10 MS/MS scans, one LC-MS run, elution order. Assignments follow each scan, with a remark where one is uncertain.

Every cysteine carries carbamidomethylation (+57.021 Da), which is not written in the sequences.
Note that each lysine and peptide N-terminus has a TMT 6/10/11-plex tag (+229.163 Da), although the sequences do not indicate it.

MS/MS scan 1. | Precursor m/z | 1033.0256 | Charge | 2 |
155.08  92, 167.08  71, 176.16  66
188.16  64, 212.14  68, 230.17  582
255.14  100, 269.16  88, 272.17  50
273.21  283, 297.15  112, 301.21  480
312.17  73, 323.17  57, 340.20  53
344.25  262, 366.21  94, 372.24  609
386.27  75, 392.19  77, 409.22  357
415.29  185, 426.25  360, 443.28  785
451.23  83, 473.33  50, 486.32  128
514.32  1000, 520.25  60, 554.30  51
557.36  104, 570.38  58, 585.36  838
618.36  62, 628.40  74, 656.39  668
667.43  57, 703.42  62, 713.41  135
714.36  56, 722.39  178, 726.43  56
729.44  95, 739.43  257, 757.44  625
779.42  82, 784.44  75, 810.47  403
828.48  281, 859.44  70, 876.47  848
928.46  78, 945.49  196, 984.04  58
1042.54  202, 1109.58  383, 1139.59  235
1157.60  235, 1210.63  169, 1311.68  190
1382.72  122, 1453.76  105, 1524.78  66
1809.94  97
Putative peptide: AAAAAATAPPS[+79.9663]PGPAQPGPR 99%
Elemental formula: C84[13C]4H143N25[15N]O29P
Cleavages seen: 14 of 19
Protein match: Sterile alpha motif domain-containing protein 1 (SAMD1, Q6SPF0)
Position in protein: 151-170
Protein's organism: Homo sapiens
Annotation:
| m/z | ion |
|---|---|
| 514.32 | b4 |
| 876.47 | y9 |
| 585.36 | b5 |
| 443.28 | b3 |
| 656.39 | b6 |
| 757.44 | b7 |
| 372.24 | b2 |
| 230.17 | intact tag |
| 301.21 | b1 |
| 810.47 | b8-H2O |
| 426.25 | y4 |
| 409.22 | y4-NH3 |
| 273.21 | a1 |
| 828.48 | b8 |
| 344.25 | a2 |
| 739.43 | b7-H2O |
| 1139.59 | y12-H3PO4 |
| 1042.54 | y11-H3PO4 |
| 945.49 | y10-H3PO4 |
| 1311.68 | y14-H3PO4 |
| 415.29 | a3 |
| 722.39 | y7 |
| 1210.63 | y13-H3PO4 |
| 486.32 | a4 |
| 1382.72 | y15-H3PO4 |
| 297.15 | internal PAQ |
| 1453.76 | y16-H3PO4 |
| 557.36 | a5 |
| 255.14 | y2-NH3 |
| 729.44 | a7 |
| 155.08 | internal PG |
| 451.23 | internal PGPAQ |
| 779.42 | y8 |
| 628.40 | a6 |
| 312.17 | y3-NH3 |
| 859.44 | y9-NH3 |
| 1524.78 | y17-H3PO4 |
| 984.04 | p-H3PO4^2 |
| 323.17 | internal PGPA |
| 554.30 | y5 |
| 272.17 | y2 |

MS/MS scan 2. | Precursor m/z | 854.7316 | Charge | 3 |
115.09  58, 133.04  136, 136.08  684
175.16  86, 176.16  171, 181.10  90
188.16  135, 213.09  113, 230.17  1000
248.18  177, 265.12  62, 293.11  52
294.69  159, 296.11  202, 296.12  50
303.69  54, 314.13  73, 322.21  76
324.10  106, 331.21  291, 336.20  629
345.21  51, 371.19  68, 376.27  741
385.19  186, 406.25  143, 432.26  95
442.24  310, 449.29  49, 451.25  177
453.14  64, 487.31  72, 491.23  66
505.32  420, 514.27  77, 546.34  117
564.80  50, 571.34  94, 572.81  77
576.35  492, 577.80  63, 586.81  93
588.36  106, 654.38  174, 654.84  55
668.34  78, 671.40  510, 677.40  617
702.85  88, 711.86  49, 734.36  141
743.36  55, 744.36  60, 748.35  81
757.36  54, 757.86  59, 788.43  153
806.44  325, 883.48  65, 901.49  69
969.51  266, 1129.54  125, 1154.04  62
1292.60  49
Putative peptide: TTRT[+79.9663]PDTSTYCYETAEK 99%
Elemental formula: C100[13C]8H171N24[15N]2O41PS
Cleavages seen: 13 of 16
Protein match: Microtubule-associated protein 1B (MAP1B, P46821)
Position in protein: 2031-2047
Protein's organism: Homo sapiens
Annotation:
| m/z | ion |
|---|---|
| 230.17 | intact tag |
| 376.27 | y1 |
| 136.08 | immonium Y |
| 336.20 | b4-H3PO4^2 |
| 677.40 | y4 |
| 671.40 | b4-H3PO4 |
| 576.35 | y3 |
| 505.32 | y2 |
| 806.44 | y5 |
| 442.24 | b6-H3PO4^2 |
| 331.21 | b1 |
| 969.51 | y6 |
| 296.11 | internal YC-CO |
| 385.19 | b4^2 |
| 294.69 | b3^2 |
| 788.43 | y5-H2O |
| 133.04 | immonium C(cam) |
| 1129.54 | y7 |
| 213.09 | internal PD |
| 324.10 | internal YC |
| 588.36 | b3 |
| 432.26 | b2 |
| 571.34 | b3-NH3 |
| 586.81 | b9-H3PO4^2 |
| 748.35 | b11-H3PO4^2 |
| 668.34 | b10-H3PO4^2 |
| 314.13 | internal PDT |
| 487.31 | y2-H2O |
| 491.23 | b6^2 |
| 883.48 | b6-H3PO4 |
| 453.14 | internal CYE |
| 265.12 | internal TY |
| 293.11 | internal YE |
| 296.12 | internal PDT-H2O |
| 1292.60 | y8 |

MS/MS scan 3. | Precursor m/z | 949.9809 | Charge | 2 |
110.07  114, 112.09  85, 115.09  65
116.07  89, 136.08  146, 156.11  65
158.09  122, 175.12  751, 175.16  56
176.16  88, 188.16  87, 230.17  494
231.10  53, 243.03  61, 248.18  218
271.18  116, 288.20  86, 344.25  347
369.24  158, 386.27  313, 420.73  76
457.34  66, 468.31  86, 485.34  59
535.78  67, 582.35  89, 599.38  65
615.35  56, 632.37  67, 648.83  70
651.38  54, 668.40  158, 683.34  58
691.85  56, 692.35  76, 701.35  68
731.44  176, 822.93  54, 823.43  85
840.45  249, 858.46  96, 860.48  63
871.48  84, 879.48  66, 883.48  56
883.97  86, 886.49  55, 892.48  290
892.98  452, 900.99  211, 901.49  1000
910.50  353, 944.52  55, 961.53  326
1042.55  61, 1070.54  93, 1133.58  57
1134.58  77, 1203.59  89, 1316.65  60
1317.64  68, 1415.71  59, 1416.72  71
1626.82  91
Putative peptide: RVNS[+79.9663]GDTEVGSSLLR 99%
Elemental formula: C72[13C]4H133N23[15N]O30P
Cleavages seen: 10 of 14
Protein match: E3 ubiquitin-protein ligase MYCBP2 (MYCBP2, O75592)
Position in protein: 3502-3516
Protein's organism: Homo sapiens
Annotation:
| m/z | ion |
|---|---|
| 175.12 | y1 |
| 230.17 | intact tag |
| 961.53 | y9 |
| 386.27 | b1 |
| 840.45 | b6-H3PO4 |
| 900.99 | p-H3PO4^2 |
| 731.44 | y7 |
| 668.40 | b4-H3PO4 |
| 158.09 | y1-NH3 |
| 271.18 | y2-NH3 |
| 1070.54 | b8-H3PO4 |
| 582.35 | b3-NH3 |
| 288.20 | y2 |
| 468.31 | b2-NH3 |
| 112.09 | immonium R-NH3 |
| 1134.58 | y11 13C |
| 1416.72 | y14-H3PO4 13C |
| 1317.64 | y13-H3PO4 13C |
| 632.37 | y6 |
| 535.78 | b8-H3PO4^2 |
| 457.34 | a2 |
| 599.38 | b3 |
| 860.48 | y8 |
| 1316.65 | y13-H3PO4 |
| 485.34 | b2 |
| 1415.71 | y14-H3PO4 |
| 1133.58 | y11 |
| 615.35 | y6-NH3 |

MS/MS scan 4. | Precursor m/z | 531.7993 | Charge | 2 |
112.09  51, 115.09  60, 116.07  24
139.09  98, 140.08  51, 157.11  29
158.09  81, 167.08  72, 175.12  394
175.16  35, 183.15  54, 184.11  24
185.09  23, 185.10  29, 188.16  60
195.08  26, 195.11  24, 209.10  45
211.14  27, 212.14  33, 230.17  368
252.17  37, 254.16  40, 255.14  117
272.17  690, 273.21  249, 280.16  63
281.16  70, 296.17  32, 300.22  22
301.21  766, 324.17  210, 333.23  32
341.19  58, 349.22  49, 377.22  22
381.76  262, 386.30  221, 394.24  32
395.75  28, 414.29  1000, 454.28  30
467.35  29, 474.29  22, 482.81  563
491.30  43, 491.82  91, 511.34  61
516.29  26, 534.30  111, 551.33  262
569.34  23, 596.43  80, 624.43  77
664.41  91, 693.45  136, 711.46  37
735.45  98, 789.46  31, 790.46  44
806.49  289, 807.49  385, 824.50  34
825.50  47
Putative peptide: ALPLS[+79.9663]PR 99%
Elemental formula: C42[13C]4H81N11[15N]O14P
Cleavages seen: 6 of 6
Protein match: Cell division control protein 6 homolog (CDC6, Q99741)
Position in protein: 50-56
Protein's organism: Homo sapiens
Annotation:
| m/z | ion |
|---|---|
| 414.29 | b2 |
| 301.21 | b1 |
| 272.17 | y2 |
| 482.81 | p-H3PO4^2 |
| 175.12 | y1 |
| 230.17 | intact tag |
| 551.33 | y5-H3PO4 |
| 273.21 | a1 |
| 386.30 | a2 |
| 693.45 | b5-H3PO4 |
| 255.14 | y2-NH3 |
| 664.41 | y6-H3PO4 |
| 158.09 | y1-NH3 |
| 596.43 | a4 |
| 624.43 | b4 |
| 511.34 | b3 |
| 341.19 | y3-H3PO4 |
| 183.15 | internal LP-CO |
| 112.09 | immonium R-NH3 |
| 254.16 | y2-H2O |
| 454.28 | y4-H3PO4 |
| 157.11 | y1-H2O |
| 211.14 | internal LP |

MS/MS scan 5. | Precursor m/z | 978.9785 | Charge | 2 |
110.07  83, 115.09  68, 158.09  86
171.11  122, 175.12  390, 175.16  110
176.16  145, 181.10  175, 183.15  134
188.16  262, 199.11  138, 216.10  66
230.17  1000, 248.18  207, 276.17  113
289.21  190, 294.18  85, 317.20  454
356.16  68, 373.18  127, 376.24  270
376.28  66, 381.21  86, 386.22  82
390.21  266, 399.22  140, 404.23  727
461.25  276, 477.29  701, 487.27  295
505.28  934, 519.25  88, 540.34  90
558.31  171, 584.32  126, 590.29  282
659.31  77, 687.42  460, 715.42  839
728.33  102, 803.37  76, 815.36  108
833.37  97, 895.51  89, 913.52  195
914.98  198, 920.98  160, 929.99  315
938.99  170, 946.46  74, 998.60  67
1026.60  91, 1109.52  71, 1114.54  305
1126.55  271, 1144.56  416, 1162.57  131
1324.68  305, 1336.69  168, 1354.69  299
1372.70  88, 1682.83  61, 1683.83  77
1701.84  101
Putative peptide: SSTPLPTISSS[+79.9663]AENTR 85%; alternatively SSTPLPTIS[+79.9663]SSAENTR 10%; alternatively SSTPLPTISS[+79.9663]SAENTR 5%
The fragments leave the site open.
Elemental formula: C75[13C]4H135N21[15N]O33P
Cleavages seen: 11 of 15
Protein match: Lamina-associated polypeptide 2, isoform alpha (TMPO, P42166)
Position in protein: 158-173
Protein's organism: Homo sapiens
Annotation (first sequence):
| m/z | ion |
|---|---|
| 230.17 | intact tag |
| 505.28 | b3 |
| 715.42 | b5 |
| 404.23 | b2 |
| 477.29 | a3 |
| 687.42 | a5 |
| 317.20 | b1 |
| 1144.56 | y11-H3PO4 |
| 175.12 | y1 |
| 929.99 | p-H3PO4^2 |
| 1354.69 | y13-H3PO4 |
| 487.27 | b3-H2O |
| 590.29 | y5 |
| 376.24 | a2 |
| 390.21 | y3 |
| 913.52 | b7 |
| 289.21 | a1 |
| 181.10 | internal TP-H2O |
| 399.22 | internal STPL |
| 199.11 | internal TP |
| 373.18 | y3-NH3 |
| 584.32 | b4-H2O |
| 171.11 | internal TP-CO |
| 276.17 | y2 |
| 833.37 | y8-H3PO4 |
| 1026.60 | b8 |
| 895.51 | b7-H2O |
| 519.25 | y4 |
| 158.09 | y1-NH3 |
| 386.22 | b2-H2O |
| 659.31 | y6-H3PO4 |
| 946.46 | y9-H3PO4 |
| 998.60 | a8 |
| 216.10 | internal NT |

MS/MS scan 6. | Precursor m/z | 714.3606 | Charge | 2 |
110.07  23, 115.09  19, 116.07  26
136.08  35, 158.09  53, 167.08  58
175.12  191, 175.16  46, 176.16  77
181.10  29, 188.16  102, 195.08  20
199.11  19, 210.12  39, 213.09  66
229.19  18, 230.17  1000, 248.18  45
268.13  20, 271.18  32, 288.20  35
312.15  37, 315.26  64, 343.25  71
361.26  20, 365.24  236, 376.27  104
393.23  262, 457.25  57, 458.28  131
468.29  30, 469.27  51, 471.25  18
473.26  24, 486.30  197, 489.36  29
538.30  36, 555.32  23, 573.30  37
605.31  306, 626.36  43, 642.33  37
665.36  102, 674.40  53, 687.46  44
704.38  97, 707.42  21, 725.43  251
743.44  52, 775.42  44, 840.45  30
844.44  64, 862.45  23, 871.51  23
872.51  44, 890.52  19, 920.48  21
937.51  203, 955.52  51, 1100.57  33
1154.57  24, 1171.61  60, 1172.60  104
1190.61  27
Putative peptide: YPDVAS[+79.9663]PTLR 99%
Elemental formula: C58[13C]4H100N14[15N]O21P
Cleavages seen: 7 of 9
Protein match: Neuron navigator 2 (NAV2, Q8IVL1)
Position in protein: 1314-1323
Protein's organism: Homo sapiens
Annotation:
| m/z | ion |
|---|---|
| 230.17 | intact tag |
| 605.31 | b3 |
| 393.23 | b1 |
| 725.43 | y7-H3PO4 |
| 365.24 | a1 |
| 937.51 | y9-H3PO4 |
| 486.30 | y4 |
| 175.12 | y1 |
| 665.36 | p-H3PO4^2 |
| 704.38 | b4 |
| 213.09 | internal PD |
| 844.44 | b6-H3PO4 |
| 158.09 | y1-NH3 |
| 469.27 | y4-NH3 |
| 775.42 | b5 |
| 626.36 | y6-H3PO4 |
| 312.15 | internal PDV |
| 288.20 | y2 |
| 136.08 | immonium Y |
| 271.18 | y2-NH3 |
| 840.45 | y8-H3PO4 |
| 468.29 | y4-H2O |
| 181.10 | internal PT-H2O |
| 555.32 | y5-H3PO4 |
| 199.11 | internal PT |

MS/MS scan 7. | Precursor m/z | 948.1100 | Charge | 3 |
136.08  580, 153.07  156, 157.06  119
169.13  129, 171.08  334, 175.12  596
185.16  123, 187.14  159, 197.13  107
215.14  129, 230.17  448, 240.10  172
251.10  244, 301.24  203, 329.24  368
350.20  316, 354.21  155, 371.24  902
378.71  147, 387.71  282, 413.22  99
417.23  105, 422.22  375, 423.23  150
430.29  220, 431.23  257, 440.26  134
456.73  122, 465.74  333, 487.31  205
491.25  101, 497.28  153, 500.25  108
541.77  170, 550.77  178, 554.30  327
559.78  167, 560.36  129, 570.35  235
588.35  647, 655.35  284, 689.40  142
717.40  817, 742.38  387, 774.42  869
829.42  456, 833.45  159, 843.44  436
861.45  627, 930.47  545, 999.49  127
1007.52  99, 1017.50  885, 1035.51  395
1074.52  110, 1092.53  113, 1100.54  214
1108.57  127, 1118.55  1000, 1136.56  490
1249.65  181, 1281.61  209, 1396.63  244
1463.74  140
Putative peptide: VTGTEGSSSTLVDYTSTSSTGGS[+79.9663]PVR 99%
Elemental formula: C111[13C]4H190N30[15N]O50P
Cleavages seen: 13 of 25
Protein match: E3 ubiquitin-protein ligase RBBP6 (RBBP6, Q7Z6E9)
Position in protein: 1255-1280
Protein's organism: Homo sapiens
Annotation:
| m/z | ion |
|---|---|
| 1118.55 | b10-H2O |
| 371.24 | y3 |
| 1017.50 | b9-H2O |
| 774.42 | b6 |
| 717.40 | b5 |
| 588.35 | b4 |
| 861.45 | b7 |
| 175.12 | y1 |
| 136.08 | immonium Y |
| 930.47 | b8-H2O |
| 1136.56 | b10 |
| 829.42 | y9-H3PO4 |
| 230.17 | intact tag |
| 843.44 | b7-H2O |
| 1035.51 | b9 |
| 742.38 | y8-H3PO4 |
| 329.24 | b1 |
| 465.74 | y10-H3PO4^2 |
| 554.30 | y6-H3PO4 |
| 655.35 | y7-H3PO4 |
| 1396.63 | y14-H3PO4 |
| 570.35 | b4-H2O |
| 430.29 | b2 |
| 1281.61 | y13-H3PO4 |
| 487.31 | b3 |
| 301.24 | a1 |
| 1249.65 | b11 |
| 559.78 | y12-H3PO4^2 |
| 187.14 | internal TL-CO |
| 833.45 | a7 |
| 354.21 | y3-NH3 |
| 497.28 | y5-H3PO4 |
| 689.40 | a5 |
| 1463.74 | b13 |
| 440.26 | y4-H3PO4 |
| 169.13 | internal PV-CO |
| 560.36 | a4 |
| 215.14 | internal TL |
| 1108.57 | a10 |
| 197.13 | internal PV |
| 1007.52 | a9 |

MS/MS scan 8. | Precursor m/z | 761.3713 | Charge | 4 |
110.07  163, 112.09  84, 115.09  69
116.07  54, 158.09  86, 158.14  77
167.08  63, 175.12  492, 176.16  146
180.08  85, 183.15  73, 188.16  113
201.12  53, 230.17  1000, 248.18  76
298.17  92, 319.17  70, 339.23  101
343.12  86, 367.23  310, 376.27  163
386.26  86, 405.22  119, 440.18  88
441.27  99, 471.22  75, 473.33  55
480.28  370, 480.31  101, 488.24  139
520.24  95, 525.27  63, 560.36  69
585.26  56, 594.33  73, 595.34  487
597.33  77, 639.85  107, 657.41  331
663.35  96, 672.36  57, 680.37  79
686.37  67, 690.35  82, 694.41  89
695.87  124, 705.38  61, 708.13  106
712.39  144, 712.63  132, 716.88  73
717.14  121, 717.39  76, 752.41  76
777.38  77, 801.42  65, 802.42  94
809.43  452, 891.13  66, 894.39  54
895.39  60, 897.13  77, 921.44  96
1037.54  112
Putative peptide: HLDVDLDRQS[+79.9663]LSS[+79.9663]IDKNPSER 60%; alternatively HLDVDLDRQS[+79.9663]LS[+79.9663]SIDKNPSER 40%
The fragments leave the site open.
Protein match: Brefeldin A-inhibited guanine nucleotide-exchange protein 2 (ARFGEF2, Q9Y6D5)
Position in protein: 1502-1522
Protein's organism: Homo sapiens
Annotation (first sequence):
| m/z | ion |
|---|---|
| 230.17 | intact tag |
| 175.12 | y1 |
| 595.34 | b3 |
| 809.43 | b5 |
| 480.28 | y6^2 |
| 367.23 | b1 |
| 110.07 | immonium H |
| 488.24 | y4 |
| 695.87 | b10-H3PO4^2 |
| 405.22 | b5^2 |
| 1037.54 | b7 |
| 339.23 | a1 |
| 480.31 | b2 |
| 298.17 | b3^2 |
| 694.41 | b4 |
| 158.09 | y1-NH3 |
| 112.09 | immonium R-NH3 |
| 597.33 | b8^2 |
| 752.41 | b11-H3PO4^2 |
| 471.22 | y4-NH3 |
| 594.33 | y8^2 |
| 672.36 | y10-H3PO4^2 |
| 585.26 | y5-NH3 |
| 201.12 | internal LS |

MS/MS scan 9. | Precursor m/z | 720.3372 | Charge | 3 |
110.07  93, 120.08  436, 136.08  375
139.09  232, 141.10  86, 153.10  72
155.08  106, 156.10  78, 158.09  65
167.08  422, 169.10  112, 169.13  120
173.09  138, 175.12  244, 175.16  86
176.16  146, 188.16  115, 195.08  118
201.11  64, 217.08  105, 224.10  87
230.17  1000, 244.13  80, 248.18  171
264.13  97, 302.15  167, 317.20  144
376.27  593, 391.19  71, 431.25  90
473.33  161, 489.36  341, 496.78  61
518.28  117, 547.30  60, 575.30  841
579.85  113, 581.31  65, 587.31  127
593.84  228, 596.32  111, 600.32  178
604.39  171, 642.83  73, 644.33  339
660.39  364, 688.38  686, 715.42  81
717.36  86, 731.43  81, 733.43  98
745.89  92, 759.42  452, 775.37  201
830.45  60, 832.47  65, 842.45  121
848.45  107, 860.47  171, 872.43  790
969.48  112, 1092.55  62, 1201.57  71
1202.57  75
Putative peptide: SNSGLATYS[+79.9663]PPMGPVSER 99%
Elemental formula: C86[13C]4H145N23[15N]O33PS
Cleavages seen: 14 of 17
Protein match: Neurofibromin (NF1, P21359)
Position in protein: 856-873
Protein's organism: Homo sapiens
Annotation:
| m/z | ion |
|---|---|
| 230.17 | intact tag |
| 575.30 | b4 |
| 872.43 | y8 |
| 688.38 | b5 |
| 759.42 | b6 |
| 136.08 | immonium Y |
| 660.39 | a5 |
| 644.33 | y6 |
| 175.12 | y1 |
| 775.37 | y7 |
| 860.47 | b7 |
| 317.20 | b1 |
| 173.09 | internal AT |
| 587.31 | y5 |
| 842.45 | b7-H2O |
| 518.28 | b3 |
| 969.48 | y9 |
| 155.08 | internal GP |
| 217.08 | internal SE |
| 431.25 | b2 |
| 731.43 | a6 |
| 1202.57 | y11-H3PO4 13C |
| 391.19 | y3 |
| 1201.57 | y11-H3PO4 |
| 158.09 | y1-NH3 |
| 832.47 | a7 |
| 1092.55 | b9-H3PO4 |
| 547.30 | a4 |

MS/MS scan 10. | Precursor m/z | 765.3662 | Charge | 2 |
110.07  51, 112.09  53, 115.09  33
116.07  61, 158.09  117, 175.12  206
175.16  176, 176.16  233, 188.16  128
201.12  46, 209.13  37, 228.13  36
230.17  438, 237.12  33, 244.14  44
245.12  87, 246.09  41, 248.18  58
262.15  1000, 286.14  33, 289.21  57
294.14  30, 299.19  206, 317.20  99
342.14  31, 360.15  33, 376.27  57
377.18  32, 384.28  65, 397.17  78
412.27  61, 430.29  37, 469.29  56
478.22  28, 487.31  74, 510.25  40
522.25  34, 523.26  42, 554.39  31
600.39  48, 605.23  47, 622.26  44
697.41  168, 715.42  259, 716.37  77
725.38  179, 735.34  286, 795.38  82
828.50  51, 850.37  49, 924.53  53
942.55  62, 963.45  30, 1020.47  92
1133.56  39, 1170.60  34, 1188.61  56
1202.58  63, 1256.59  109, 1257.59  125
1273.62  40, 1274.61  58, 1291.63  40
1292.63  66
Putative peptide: S[+79.9663]LGLDINMDSR 99%
Elemental formula: C57[13C]4H106N16[15N]O24PS
Cleavages seen: 9 of 10
Protein match: Centromere protein N (CENPN, Q96H22)
Position in protein: 226-236
Protein's organism: Homo sapiens
Annotation:
| m/z | ion |
|---|---|
| 262.15 | y2 |
| 230.17 | intact tag |
| 735.34 | y6 |
| 175.12 | y1 |
| 697.41 | b5-H3PO4 |
| 158.09 | y1-NH3 |
| 1020.47 | y9 |
| 245.12 | y2-NH3 |
| 795.38 | b5 |
| 397.17 | b1 |
| 716.37 | p-H3PO4^2 |
| 412.27 | b2-H3PO4 |
| 469.29 | b3-H3PO4 |
| 112.09 | immonium R-NH3 |
| 924.53 | b7-H3PO4 |
| 850.37 | y7 |
| 605.23 | y5-NH3 |
| 244.14 | y2-H2O |
| 622.26 | y5 |
| 246.09 | internal NM |
| 510.25 | b2 |
| 1133.56 | y10 |
| 228.13 | internal IN |
| 1170.60 | b9-H3PO4 |
| 360.15 | y3-NH3 |
| 286.14 | internal GLD |
| 377.18 | y3 |
| 963.45 | y8 |

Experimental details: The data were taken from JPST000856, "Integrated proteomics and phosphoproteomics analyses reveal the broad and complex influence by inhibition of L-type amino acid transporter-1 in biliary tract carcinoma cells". Taxon: Homo sapiens. Conditions of this sample: strain: KKU-213; material: biliary tract cancer cells; extract: IMAC phosphopeptide enrichment. Proteins were proteolysed with trypsin. The mass spectrometer used for acquisition was Q Exactive.